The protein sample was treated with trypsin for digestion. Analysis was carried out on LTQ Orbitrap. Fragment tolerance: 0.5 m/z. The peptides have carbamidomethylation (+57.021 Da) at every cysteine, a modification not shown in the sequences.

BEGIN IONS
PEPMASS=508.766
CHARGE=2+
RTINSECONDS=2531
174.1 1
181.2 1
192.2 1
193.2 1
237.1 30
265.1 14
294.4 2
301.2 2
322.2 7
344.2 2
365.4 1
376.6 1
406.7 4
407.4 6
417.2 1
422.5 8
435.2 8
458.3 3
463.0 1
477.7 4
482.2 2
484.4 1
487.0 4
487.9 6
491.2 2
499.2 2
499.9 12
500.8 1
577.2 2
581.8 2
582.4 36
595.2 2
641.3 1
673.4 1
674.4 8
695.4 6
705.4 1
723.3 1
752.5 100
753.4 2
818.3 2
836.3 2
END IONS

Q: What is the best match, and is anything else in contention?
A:
1) TYGICGAIR[Label:13C(6)] (prob. 0.99)

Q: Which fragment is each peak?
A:
m/z 752.5: y7+
m/z 582.4: y5+
m/z 237.1: a2+
m/z 265.1: b2+
m/z 499.9: parent-H2O++
m/z 435.2: b4+
m/z 422.5: y4+
m/z 322.2: b3+
m/z 407.4: a4+
m/z 458.3: y8++
m/z 294.4: y2+
m/z 836.3: b8+
m/z 753.4: y7+ isotope

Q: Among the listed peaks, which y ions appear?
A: y2, y4, y5, y7 and y8.